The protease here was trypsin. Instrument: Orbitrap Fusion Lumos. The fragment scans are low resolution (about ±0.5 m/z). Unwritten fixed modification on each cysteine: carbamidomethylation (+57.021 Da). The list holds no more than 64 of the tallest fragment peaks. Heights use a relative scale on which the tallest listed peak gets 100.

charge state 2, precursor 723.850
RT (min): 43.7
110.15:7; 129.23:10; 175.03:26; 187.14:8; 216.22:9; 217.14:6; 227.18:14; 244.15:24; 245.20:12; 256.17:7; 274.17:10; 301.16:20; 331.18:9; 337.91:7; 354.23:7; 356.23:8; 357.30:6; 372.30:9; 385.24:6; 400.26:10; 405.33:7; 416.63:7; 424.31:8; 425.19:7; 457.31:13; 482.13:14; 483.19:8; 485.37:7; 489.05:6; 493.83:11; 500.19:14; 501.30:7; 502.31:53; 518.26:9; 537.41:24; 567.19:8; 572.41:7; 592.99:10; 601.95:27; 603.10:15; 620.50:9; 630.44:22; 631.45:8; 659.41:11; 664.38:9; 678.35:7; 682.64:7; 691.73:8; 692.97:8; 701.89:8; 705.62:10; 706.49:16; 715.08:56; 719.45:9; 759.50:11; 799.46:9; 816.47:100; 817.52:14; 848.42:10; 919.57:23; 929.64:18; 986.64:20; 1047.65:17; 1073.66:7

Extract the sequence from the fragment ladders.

Since the precursor at m/z 723.850 has charge 2+, its neutral mass is 1445.685 Da.

Here is the y series, read from the C-terminus and starting from water plus a proton (19.018):
y2 274.17: +255.15 = possibly R + V
y3 405.33: +131.16 = M
y4 502.31: +96.98 = P
y5 630.44: +128.13 = K/Q
y6 759.50: +129.06 = E
y7 816.47: +56.97 = G
y8 929.64: +113.17 = L/I
y9 986.64: +57.00 = G
y10 1073.66: +87.02 = S
Interval from the last y ion to the full peptide (MH+): 373.03 = residues left unassigned

Reading, N- to C-terminus: [373.03]SGLGE(K/Q)PM[255.15] (unresolved stretches are given as masses). Each L may be isoleucine.

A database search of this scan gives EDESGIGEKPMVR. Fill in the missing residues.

EDE accounts for the 373.03 gap (calc. 373.112).
VR accounts for the 255.15 gap (calc. 255.170).
Peptide mass: 1445.682 Da (calculated).

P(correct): 0.99
Peaks accounted for: [(227.18, "b2-H2O"), (256.17, "y2-H2O"), (274.17, "y2"), (356.23, "b3-H2O"), (405.33, "y3"), (485.37, "y4-NH3"), (493.83, "y9++"), (500.19, "b5-H2O"), (502.31, "y4"), (518.26, "b5"), (537.41, "y10++"), (601.95, "y11++"), (630.44, "y5"), (659.41, "y12++"), (715.08, "prec-H2O++"), (759.50, "y6"), (799.46, "y7-NH3 or b8-H2O"), (816.47, "y7"), (817.52, "y7 13C"), (929.64, "y8"), (986.64, "y9"), (1073.66, "y10")]